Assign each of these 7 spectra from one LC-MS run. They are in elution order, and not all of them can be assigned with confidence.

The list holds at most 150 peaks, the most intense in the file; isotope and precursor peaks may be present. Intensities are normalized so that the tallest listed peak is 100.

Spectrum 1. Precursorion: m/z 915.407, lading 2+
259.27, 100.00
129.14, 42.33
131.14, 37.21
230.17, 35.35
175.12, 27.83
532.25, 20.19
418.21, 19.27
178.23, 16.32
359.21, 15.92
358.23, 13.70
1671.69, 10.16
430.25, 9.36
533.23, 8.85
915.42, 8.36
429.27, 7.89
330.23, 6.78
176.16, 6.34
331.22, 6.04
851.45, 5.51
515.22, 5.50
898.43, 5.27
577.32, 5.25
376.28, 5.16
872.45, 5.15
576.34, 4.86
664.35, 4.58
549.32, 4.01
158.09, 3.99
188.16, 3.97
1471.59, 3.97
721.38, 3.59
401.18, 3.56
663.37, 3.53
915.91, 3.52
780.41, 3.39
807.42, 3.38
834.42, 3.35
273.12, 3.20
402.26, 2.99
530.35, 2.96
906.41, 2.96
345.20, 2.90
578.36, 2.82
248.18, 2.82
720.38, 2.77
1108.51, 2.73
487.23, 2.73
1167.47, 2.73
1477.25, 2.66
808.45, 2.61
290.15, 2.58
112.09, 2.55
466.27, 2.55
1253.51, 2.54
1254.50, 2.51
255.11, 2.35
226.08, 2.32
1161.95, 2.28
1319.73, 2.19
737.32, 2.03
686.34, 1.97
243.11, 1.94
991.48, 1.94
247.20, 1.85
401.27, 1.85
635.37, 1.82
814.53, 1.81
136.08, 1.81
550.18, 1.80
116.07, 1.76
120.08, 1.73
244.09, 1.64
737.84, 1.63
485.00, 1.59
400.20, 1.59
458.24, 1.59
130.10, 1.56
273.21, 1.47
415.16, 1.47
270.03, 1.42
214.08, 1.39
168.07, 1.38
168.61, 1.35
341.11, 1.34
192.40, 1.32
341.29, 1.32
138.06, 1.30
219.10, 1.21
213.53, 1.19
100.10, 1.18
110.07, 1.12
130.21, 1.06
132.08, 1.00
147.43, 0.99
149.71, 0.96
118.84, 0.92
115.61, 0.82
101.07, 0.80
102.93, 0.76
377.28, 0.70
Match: (tmt)-QAFSGSSGSSGDN(deam)QDR [medium, 70%]; alternatively (tmt)-Q(deam)AFSGSSGSSGDNQDR [very low, 15%]; alternatively (tmt)-QAFSGSSGSSGDNQDR isolated at M+1 [very low, 10%]
Fragment assignments, taking the likeliest candidate: [(101.07, "imm(Q)"), (112.09, "imm(R-NH3)"), (120.08, "imm(F)"), (129.14, "reporter"), (131.14, "reporter"), (158.09, "y_1-NH3"), (175.12, "y_1"), (230.17, "tag ion"), (273.12, "y_2-NH3"), (290.15, "y_2"), (330.23, "a_1"), (358.23, "b_1"), (400.20, "y_3-H2O"), (401.18, "y_3-NH3"), (401.27, "a_2"), (418.21, "y_3"), (429.27, "b_2"), (515.22, "y_4-H2O"), (533.23, "y_4"), (576.34, "b_3"), (635.37, "a_4"), (663.37, "b_4"), (720.38, "b_5"), (807.42, "b_6"), (906.41, "precursor-H2O^2+"), (1108.51, "b_10-NH3")]

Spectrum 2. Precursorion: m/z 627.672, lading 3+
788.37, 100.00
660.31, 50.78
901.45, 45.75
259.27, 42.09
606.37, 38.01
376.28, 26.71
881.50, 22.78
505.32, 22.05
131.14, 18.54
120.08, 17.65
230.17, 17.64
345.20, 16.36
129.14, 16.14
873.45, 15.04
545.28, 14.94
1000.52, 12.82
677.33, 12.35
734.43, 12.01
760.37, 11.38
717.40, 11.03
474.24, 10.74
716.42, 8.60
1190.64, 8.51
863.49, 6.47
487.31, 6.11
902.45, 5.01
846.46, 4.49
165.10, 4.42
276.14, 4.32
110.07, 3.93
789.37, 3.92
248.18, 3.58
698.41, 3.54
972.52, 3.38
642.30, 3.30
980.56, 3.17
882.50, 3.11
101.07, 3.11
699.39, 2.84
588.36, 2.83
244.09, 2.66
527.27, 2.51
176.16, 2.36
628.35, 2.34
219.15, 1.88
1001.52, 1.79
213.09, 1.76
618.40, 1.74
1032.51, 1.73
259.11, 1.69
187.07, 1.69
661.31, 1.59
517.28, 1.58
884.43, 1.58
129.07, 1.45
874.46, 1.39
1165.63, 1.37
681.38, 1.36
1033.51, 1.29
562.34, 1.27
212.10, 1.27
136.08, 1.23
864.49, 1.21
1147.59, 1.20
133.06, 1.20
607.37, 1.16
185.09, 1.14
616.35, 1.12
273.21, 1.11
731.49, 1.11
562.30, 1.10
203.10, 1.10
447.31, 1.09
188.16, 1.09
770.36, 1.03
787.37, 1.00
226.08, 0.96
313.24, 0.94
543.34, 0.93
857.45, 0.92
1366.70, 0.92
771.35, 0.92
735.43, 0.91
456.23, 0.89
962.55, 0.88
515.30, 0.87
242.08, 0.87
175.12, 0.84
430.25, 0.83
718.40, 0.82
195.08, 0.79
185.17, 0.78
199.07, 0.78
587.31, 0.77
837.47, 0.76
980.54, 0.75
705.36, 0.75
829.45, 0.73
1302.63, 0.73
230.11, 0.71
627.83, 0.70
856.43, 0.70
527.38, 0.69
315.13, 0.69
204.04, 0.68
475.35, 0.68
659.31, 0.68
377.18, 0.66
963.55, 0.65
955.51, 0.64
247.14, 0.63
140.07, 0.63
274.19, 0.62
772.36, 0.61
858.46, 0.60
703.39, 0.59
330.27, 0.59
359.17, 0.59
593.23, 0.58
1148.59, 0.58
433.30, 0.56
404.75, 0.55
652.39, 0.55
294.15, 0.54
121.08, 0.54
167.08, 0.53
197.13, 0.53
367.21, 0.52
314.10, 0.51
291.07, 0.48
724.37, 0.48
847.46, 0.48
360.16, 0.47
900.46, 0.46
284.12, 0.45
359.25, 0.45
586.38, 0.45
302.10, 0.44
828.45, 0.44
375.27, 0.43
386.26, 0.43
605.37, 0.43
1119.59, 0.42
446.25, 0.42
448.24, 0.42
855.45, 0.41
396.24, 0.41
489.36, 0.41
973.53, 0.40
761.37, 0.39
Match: (tmt)-N(deam)EADQLVFQTEK(tmt) [high, 99%]
Fragment assignments: [(101.07, "imm(Q)"), (120.08, "imm(F)"), (121.08, "imm(F) iso1"), (129.14, "reporter"), (131.14, "reporter"), (187.07, "internal-AD"), (212.10, "internal-QT-H2O"), (219.15, "internal-VF-CO"), (230.11, "internal-QT"), (230.17, "tag ion"), (244.09, "internal-DQ"), (247.14, "internal-VF"), (276.14, "internal-FQ"), (315.13, "internal-ADQ"), (345.20, "b_1"), (359.17, "internal-FQT-H2O"), (359.25, "y_1-NH3"), (376.28, "y_1"), (377.18, "internal-FQT"), (446.25, "a_2"), (456.23, "b_2-H2O"), (474.24, "b_2"), (487.31, "y_2-H2O"), (505.32, "y_2"), (517.28, "a_3"), (527.27, "b_3-H2O"), (545.28, "b_3"), (588.36, "y_3-H2O"), (606.37, "y_3"), (607.37, "y_3 iso1"), (642.30, "b_4-H2O"), (660.31, "b_4"), (661.31, "b_4 iso1"), (716.42, "y_4-H2O"), (717.40, "y_4-NH3"), (718.40, "y_4-NH3 iso1"), (734.43, "y_4"), (735.43, "y_4 iso1"), (760.37, "a_5"), (761.37, "a_5 iso1"), (770.36, "b_5-H2O"), (788.37, "b_5"), (789.37, "b_5 iso1"), (863.49, "y_5-H2O"), (864.49, "y_5-H2O iso1"), (873.45, "a_6"), (874.46, "a_6 iso1"), (881.50, "y_5"), (882.50, "y_5 iso1"), (884.43, "b_6-NH3"), (901.45, "b_6"), (902.45, "b_6 iso1"), (962.55, "y_6-H2O"), (963.55, "y_6-H2O iso1"), (972.52, "a_7"), (973.53, "a_7 iso1"), (980.56, "y_6"), (1000.52, "b_7"), (1001.52, "b_7 iso1"), (1119.59, "a_8"), (1147.59, "b_8"), (1148.59, "b_8 iso1")]

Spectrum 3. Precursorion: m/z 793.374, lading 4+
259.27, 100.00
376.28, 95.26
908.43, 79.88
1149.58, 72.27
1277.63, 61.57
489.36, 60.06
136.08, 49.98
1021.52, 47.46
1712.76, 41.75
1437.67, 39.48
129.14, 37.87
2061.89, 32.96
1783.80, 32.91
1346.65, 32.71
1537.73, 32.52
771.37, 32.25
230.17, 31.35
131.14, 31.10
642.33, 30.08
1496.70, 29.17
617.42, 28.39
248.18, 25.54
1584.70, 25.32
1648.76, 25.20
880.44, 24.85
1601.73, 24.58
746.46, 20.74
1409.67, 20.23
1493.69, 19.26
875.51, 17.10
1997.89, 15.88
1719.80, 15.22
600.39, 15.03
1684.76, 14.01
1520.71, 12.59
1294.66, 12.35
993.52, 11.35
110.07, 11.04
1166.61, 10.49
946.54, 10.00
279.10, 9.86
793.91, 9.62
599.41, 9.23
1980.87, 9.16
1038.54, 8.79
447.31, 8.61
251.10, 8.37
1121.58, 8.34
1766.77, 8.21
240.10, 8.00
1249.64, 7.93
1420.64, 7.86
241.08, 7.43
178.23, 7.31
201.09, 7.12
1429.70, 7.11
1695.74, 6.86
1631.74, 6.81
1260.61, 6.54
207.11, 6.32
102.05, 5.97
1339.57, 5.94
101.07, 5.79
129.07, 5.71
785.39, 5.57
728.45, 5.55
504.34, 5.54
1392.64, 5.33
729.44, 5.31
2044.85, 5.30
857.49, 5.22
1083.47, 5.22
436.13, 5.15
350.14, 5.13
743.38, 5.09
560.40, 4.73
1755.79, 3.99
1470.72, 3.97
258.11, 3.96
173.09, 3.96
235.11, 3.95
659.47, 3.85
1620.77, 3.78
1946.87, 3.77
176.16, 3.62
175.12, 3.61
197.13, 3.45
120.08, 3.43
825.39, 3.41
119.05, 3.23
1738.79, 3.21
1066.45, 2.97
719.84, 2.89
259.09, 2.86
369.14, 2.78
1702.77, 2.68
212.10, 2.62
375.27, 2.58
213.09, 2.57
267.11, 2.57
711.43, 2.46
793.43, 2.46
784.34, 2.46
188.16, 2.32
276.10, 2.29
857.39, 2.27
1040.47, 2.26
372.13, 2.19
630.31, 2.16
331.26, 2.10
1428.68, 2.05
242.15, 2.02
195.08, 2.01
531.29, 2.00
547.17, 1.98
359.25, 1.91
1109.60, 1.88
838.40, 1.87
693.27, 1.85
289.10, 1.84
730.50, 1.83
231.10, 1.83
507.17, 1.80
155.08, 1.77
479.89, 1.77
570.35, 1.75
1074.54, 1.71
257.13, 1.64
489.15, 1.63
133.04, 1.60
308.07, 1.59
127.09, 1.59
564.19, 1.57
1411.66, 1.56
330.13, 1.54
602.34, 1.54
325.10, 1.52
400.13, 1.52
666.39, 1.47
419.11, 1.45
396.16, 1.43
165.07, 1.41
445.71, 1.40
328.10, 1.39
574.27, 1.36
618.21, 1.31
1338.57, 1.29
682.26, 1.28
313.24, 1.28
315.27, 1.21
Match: no peptide assigned

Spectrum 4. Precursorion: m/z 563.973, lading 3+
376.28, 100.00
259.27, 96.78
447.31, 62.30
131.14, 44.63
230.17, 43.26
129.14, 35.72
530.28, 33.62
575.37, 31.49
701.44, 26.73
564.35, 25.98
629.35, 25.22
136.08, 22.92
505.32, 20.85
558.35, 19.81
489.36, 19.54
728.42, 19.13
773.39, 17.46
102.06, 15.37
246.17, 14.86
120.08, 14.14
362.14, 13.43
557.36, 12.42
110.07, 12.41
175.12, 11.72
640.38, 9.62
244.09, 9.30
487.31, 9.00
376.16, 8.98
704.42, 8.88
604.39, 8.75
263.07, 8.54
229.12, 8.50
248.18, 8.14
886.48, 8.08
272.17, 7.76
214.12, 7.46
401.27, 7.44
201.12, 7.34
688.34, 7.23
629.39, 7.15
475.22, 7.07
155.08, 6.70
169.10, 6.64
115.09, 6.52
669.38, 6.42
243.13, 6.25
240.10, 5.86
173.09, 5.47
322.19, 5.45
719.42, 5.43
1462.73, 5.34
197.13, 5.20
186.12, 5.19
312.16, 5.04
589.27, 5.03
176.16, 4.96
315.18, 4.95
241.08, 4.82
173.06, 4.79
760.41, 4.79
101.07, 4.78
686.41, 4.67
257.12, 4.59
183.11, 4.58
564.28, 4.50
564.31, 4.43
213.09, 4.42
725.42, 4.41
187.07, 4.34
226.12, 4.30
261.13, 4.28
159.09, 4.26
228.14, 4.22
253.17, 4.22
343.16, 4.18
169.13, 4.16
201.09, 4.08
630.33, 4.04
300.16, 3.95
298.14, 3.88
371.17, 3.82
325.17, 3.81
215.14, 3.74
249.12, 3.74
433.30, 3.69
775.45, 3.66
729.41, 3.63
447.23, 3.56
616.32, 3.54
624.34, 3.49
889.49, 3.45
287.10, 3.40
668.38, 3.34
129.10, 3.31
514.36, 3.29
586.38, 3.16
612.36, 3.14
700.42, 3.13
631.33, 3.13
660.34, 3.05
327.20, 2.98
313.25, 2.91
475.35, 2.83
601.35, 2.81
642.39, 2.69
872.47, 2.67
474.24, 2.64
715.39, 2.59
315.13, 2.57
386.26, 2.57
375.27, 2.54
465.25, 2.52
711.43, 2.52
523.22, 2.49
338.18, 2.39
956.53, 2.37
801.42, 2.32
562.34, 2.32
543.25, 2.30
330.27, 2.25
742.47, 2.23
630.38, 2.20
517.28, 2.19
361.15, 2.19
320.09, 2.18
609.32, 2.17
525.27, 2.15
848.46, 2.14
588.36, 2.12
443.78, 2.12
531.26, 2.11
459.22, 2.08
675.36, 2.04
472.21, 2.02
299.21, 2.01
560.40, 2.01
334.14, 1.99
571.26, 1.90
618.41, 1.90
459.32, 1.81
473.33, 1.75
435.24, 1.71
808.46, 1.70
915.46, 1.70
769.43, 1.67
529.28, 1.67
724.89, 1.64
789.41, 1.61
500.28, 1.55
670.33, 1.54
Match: GGVIM(ox)DVINAEQAK(tmt) [high, 99%]
Fragment assignments: [(101.07, "imm(Q)"), (102.06, "imm(E)"), (129.14, "reporter"), (131.14, "reporter"), (186.12, "a_3"), (214.12, "b_3"), (230.17, "tag ion"), (299.21, "a_4"), (315.13, "internal-NAE"), (327.20, "b_4"), (362.14, "internal-M(ox)DV"), (376.16, "internal-IM(ox)D"), (376.28, "y_1"), (447.31, "y_2"), (474.24, "b_5"), (475.22, "internal-VIM(ox)D"), (525.27, "b_6-CH4SO"), (557.36, "y_3-H2O"), (558.35, "y_3-NH3"), (571.26, "b_6-H2O"), (575.37, "y_3"), (589.27, "b_6"), (624.34, "b_7-CH4SO"), (660.34, "a_7"), (670.33, "b_7-H2O"), (686.41, "y_4-H2O"), (688.34, "b_7"), (704.42, "y_4"), (775.45, "y_5"), (801.42, "b_8"), (872.47, "y_6-NH3"), (889.49, "y_6"), (915.46, "b_9")]

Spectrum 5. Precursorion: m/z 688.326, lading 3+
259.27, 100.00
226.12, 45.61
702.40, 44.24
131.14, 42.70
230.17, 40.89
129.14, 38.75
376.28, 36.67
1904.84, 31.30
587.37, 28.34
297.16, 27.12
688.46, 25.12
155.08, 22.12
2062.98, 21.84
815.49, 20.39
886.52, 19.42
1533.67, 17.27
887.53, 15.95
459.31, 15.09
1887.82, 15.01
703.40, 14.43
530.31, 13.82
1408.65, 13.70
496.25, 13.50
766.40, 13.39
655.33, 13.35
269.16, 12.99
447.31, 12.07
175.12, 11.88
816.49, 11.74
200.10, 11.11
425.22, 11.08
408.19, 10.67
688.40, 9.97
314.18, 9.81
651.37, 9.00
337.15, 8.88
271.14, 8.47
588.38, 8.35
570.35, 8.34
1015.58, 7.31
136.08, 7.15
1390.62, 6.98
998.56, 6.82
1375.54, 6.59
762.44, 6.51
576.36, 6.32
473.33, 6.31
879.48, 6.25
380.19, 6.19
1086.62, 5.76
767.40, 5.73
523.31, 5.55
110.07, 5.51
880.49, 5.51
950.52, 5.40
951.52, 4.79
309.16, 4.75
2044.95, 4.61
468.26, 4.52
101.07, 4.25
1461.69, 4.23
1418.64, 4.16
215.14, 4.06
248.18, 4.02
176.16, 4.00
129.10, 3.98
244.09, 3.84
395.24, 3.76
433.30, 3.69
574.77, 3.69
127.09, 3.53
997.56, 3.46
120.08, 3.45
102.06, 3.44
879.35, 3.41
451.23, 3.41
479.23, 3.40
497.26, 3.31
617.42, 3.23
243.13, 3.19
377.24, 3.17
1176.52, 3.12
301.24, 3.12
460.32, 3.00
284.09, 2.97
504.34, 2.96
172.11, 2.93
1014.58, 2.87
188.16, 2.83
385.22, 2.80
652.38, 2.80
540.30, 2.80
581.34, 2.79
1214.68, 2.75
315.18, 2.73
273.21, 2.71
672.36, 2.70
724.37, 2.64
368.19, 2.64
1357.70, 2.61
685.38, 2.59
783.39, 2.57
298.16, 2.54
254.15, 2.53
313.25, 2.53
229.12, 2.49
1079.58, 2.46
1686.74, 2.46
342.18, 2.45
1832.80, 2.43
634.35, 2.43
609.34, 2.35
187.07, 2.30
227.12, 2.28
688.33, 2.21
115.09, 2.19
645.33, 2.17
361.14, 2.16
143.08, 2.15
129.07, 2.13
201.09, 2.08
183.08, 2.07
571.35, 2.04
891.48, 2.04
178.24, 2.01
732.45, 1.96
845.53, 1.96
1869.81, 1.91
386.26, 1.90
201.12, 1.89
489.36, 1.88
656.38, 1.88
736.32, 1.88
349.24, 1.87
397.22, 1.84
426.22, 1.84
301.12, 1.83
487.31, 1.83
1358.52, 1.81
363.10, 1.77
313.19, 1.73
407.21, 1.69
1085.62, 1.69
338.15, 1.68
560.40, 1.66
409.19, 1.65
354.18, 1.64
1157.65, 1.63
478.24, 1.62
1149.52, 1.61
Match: (tmt)-FYDQAGNEIEDLQNR and a sodium ion in place of a proton (+21.982 Da), position not fixed by the fragments [low, 40%]
Fragment assignments: [(101.07, "imm(Q)"), (102.06, "imm(E)"), (120.08, "imm(F)"), (129.14, "reporter"), (131.14, "reporter"), (136.08, "imm(Y)"), (175.12, "y_1"), (230.17, "tag ion"), (349.24, "a_1"), (377.24, "b_1"), (530.31, "y_4"), (540.30, "b_2"), (645.33, "y_5"), (655.33, "b_3"), (688.33, "precursor^3+"), (783.39, "b_4"), (1176.52, "b_8"), (1390.62, "y_12-H2O"), (1408.65, "y_12"), (1418.64, "b_10"), (1533.67, "b_11"), (1686.74, "y_14"), (2062.98, "precursor")]

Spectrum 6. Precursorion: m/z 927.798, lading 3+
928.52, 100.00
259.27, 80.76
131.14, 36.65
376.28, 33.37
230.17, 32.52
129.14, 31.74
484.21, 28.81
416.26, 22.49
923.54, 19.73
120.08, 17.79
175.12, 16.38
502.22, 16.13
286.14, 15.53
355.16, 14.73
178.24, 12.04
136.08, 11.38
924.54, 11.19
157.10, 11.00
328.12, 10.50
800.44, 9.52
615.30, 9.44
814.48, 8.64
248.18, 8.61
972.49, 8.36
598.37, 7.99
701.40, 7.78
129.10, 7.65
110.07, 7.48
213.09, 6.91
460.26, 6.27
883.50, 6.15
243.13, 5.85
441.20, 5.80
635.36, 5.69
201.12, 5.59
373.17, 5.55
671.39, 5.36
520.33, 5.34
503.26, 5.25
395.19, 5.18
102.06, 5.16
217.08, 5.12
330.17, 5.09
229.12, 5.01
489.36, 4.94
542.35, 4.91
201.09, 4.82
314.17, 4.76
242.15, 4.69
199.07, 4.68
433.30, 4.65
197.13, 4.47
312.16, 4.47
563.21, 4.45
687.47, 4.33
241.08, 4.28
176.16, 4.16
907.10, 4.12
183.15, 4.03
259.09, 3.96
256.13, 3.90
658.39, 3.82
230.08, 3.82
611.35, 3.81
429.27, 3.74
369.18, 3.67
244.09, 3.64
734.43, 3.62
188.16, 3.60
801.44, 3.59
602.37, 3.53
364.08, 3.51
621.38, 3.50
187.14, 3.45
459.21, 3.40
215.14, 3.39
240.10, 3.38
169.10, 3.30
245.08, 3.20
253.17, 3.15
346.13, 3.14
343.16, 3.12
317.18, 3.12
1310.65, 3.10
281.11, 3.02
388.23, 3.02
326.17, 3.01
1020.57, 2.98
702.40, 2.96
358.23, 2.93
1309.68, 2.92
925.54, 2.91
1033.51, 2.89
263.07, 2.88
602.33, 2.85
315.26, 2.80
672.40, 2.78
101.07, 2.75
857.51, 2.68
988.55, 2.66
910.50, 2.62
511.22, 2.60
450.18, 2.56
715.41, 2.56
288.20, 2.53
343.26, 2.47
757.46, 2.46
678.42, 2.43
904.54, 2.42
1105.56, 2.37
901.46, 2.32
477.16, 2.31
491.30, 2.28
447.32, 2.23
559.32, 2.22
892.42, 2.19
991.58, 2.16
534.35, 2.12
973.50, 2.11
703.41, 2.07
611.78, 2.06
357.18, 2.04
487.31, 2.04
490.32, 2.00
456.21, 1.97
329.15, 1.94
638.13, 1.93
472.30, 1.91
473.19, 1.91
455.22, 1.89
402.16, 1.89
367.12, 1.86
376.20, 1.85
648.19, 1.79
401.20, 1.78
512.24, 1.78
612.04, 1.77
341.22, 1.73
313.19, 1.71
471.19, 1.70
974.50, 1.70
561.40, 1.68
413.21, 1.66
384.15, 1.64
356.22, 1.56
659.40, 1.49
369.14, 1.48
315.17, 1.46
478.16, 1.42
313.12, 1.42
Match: (tmt)-QAIEEN(deam)GLTFGGEN(deam)ADFVVVGIDR [low, 40%]; alternatively (tmt)-QAIEEN(deam)GLTFGGENADFVVVGIDR isolated at M+1 [very low, 35%]
A deamidated peptide is hard to tell from a heavier isotope of the unmodified one.
Fragment assignments, taking the likeliest candidate: [(101.07, "imm(Q)"), (102.06, "imm(E)"), (120.08, "imm(F)"), (129.14, "reporter"), (131.14, "reporter"), (175.12, "y_1"), (230.17, "tag ion"), (358.23, "b_1"), (429.27, "b_2"), (460.26, "y_4"), (542.35, "b_3"), (559.32, "y_5"), (658.39, "y_6"), (671.39, "b_4"), (672.40, "b_4 iso1"), (757.46, "y_7"), (800.44, "b_5"), (801.44, "b_5 iso1"), (904.54, "y_8"), (972.49, "b_7"), (973.50, "b_7 iso1"), (974.50, "b_7 iso2")]

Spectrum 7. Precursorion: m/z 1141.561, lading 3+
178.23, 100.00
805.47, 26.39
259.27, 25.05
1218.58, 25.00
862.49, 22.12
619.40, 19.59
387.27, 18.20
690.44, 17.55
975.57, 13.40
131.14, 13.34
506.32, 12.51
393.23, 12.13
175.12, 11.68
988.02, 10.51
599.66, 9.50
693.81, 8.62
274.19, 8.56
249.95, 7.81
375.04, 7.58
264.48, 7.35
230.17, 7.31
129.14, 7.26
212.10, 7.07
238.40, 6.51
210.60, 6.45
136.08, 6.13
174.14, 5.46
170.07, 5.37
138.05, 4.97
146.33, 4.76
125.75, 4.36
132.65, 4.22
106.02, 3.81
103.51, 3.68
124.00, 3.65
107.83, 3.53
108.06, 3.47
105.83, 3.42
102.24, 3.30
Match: (tmt)-YLLAN(deam)GLGSDTDIAVQDDIEEEESLDIVR [fairly high, 90%]
Fragment assignments: [(129.14, "reporter"), (131.14, "reporter"), (136.08, "imm(Y)"), (175.12, "y_1"), (230.17, "tag ion"), (274.19, "y_2"), (387.27, "y_3"), (393.23, "b_1"), (506.32, "b_2"), (619.40, "b_3"), (690.44, "b_4"), (805.47, "b_5"), (862.49, "b_6"), (975.57, "b_7"), (1218.58, "y_10")]

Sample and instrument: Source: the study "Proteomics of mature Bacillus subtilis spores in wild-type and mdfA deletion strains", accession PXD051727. The biological material was derived from Bacillus subtilis PY79. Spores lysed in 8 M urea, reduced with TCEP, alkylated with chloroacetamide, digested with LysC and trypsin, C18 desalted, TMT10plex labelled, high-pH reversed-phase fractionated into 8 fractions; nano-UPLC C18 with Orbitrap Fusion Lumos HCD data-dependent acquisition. Sample conditions: strain: PY79; material: mature spores; extract: high pH reversed-phase peptide fraction; fraction: 1. Enzyme used for proteolysis: trypsin.